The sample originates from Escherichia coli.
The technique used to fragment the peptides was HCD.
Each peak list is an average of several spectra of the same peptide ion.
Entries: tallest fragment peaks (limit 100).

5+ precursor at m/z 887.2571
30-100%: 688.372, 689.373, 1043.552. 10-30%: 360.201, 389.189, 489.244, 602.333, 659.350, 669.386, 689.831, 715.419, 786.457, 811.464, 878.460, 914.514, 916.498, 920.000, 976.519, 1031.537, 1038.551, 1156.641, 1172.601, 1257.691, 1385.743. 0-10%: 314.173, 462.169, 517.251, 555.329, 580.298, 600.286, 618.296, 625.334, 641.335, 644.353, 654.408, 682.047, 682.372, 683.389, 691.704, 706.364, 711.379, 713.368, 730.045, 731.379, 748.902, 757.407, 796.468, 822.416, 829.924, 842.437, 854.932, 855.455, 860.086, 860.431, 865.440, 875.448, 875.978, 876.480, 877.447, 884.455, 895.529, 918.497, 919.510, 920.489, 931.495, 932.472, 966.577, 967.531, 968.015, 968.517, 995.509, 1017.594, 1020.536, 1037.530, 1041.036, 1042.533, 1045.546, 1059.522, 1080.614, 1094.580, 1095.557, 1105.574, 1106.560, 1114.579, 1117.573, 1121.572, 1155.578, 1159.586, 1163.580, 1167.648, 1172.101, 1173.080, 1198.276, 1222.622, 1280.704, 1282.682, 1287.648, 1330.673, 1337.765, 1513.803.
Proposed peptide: QKTIAGEIGSSTMPHKVNPIDFENSEGNLGLSNAVLQHLASK
Probability correct: 0.90
Lower-ranked matches: none
Explained intensity: 29%
Cleavages seen: 17 of 41
Annotation: 555.329 -> y5 | 669.386 -> y13++ | 683.389 -> y6 | 711.379 -> b7-NH3 | 796.468 -> y7 | 811.464 -> y16++ | 875.978 -> y17++ | 876.480 -> y17++ isotope | 895.529 -> y8 | 919.510 -> y18++ | 920.000 -> y18++ isotope | 920.489 -> y18++ 2nd isotope | 931.495 -> b18-H2O++ | 966.577 -> y9 | 967.531 -> b10-H2O | 968.015 -> y19-NH3++ | 968.517 -> b10-NH3 | 976.519 -> y19++ | 1041.036 -> y20++ | 1043.552 -> y29+++ | 1045.546 -> b20++ | 1080.614 -> y10 | 1094.580 -> b21-NH3++ | 1105.574 -> y21-H2O++ | 1114.579 -> y21++ | 1155.578 -> b12-H2O | 1163.580 -> y22-NH3++ | 1167.648 -> y11 | 1172.101 -> y22++ | 1172.601 -> y22++ isotope | 1280.704 -> y12 | 1287.648 -> b13-NH3 | 1337.765 -> y13